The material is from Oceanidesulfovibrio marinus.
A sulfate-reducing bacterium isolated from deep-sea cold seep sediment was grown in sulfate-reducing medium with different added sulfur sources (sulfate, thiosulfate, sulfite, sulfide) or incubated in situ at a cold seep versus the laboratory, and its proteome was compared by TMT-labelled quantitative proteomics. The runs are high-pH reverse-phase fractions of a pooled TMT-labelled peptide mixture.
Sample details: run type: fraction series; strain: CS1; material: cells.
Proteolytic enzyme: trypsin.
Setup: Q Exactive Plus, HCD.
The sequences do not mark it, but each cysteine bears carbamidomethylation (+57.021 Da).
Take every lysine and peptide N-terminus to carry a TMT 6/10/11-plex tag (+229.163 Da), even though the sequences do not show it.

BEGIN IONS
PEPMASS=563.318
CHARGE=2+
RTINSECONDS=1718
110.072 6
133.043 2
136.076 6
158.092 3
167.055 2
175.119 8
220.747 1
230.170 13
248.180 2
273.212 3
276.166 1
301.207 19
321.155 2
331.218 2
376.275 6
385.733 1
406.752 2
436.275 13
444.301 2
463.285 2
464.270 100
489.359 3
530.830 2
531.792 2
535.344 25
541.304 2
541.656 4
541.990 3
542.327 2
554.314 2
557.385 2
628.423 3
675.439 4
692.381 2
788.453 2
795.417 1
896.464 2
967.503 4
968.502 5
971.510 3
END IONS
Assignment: TILACYR (90%)
Modifications: only the fixed ones
Elemental formula: C47[13C]4H85N12[15N]O13S
Theoretical neutral mass: 1124.6215 Da
Intensity explained: 18%
Bonds covered: 6 of 6
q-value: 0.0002
Precursor neutral mass: 1124.621 Da
Order not fixed by the main ion series: none
Peak assignments:
- y1 +R, 175.119
- y6, 795.417
- b1 +T, 331.218
- b2 +I, 444.301
- b3 +L, 557.385
- b4 +A, 628.423
- b5 +C, 788.453
- y1-NH3, 158.092
- y2-NH3, 321.155
- p-H2O 2+, 554.314
- imm. C(cam), 133.043
- imm. Y, 136.076
- cleaved tag, 230.170